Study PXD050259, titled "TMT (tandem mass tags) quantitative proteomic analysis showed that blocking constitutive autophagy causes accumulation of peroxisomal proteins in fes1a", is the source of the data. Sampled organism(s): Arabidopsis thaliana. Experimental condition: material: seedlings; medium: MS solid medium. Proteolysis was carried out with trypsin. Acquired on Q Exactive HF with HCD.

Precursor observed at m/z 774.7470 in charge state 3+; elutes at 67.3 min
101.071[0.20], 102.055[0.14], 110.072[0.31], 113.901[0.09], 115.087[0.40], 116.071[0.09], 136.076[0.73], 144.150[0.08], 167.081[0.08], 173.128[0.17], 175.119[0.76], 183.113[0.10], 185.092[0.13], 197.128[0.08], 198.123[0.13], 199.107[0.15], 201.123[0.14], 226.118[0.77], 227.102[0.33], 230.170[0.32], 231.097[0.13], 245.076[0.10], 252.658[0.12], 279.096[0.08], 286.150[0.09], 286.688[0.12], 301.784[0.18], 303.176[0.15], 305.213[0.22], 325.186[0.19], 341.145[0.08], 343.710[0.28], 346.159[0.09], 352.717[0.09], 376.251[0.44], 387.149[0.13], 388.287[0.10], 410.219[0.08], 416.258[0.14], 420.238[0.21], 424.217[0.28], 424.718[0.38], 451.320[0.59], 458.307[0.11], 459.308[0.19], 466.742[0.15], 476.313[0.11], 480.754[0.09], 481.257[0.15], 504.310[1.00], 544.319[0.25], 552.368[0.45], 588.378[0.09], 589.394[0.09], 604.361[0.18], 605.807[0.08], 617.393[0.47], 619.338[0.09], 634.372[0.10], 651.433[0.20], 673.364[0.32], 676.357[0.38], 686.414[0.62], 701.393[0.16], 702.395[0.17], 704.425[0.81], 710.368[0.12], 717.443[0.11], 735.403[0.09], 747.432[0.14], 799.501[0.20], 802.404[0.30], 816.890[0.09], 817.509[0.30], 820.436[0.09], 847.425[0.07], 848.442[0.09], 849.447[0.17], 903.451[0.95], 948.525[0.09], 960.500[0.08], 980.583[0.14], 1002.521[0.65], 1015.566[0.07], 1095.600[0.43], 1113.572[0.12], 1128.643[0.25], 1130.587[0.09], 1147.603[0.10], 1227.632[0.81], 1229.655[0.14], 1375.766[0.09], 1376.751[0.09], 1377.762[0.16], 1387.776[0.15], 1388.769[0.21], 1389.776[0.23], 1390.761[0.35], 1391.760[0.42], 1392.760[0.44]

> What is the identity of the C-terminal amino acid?
It is arginine (R).

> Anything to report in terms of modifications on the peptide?
Modified: yes (a TMTpro tag on the N-terminus).

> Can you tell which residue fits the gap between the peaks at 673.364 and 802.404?
A residue mass of 129.043, that of glutamate (E), matches the observed gap of 129.040.

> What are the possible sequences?
(+304.21)-AQISIYDPQVTEEQIQR
Probability: 99%
Other contenders: n/a

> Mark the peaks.
- 101.07: Imm-Q
- 102.06: Imm-E
- 136.08: Imm-Y
- 173.13: int(IS-CO)
- 175.12: y1
- 183.11: int(IS-H2O)
- 198.12: int(PQ-CO)
- 201.12: int(IS)
- 226.12: int(PQ)
- 231.10: int(TE)
- 279.10: int(YD)
- 286.15: y2-NH3
- 303.18: y2
- 305.21: cleaved tag
- 325.19: int(PQV)
- 341.15: int(DPQ)
- 376.25: b1
- 387.15: int(EEQ)
- 416.26: y3
- 476.31: a2
- 504.31: b2
- 544.32: y4
- 589.39: a3
- 605.81: y10-NH3 2+
- 617.39: b3
- 673.36: y5
- 686.41: b4-H2O
- 704.43: b4
- 799.50: b5-H2O
- 802.40: y6
- 817.51: b5
- 903.45: y7
- 1002.52: y8
- 1095.60: b7
- 1130.59: y9
- 1227.63: y10

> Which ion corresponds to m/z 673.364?
The ion y5 gives the peak at m/z 673.364; it corresponds to the last 5 residues (EQIQR), charge 1+.

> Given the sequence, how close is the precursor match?
Calc. m/z 774.7469, error +0.2 ppm.

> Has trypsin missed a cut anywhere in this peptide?
No missed cleavages.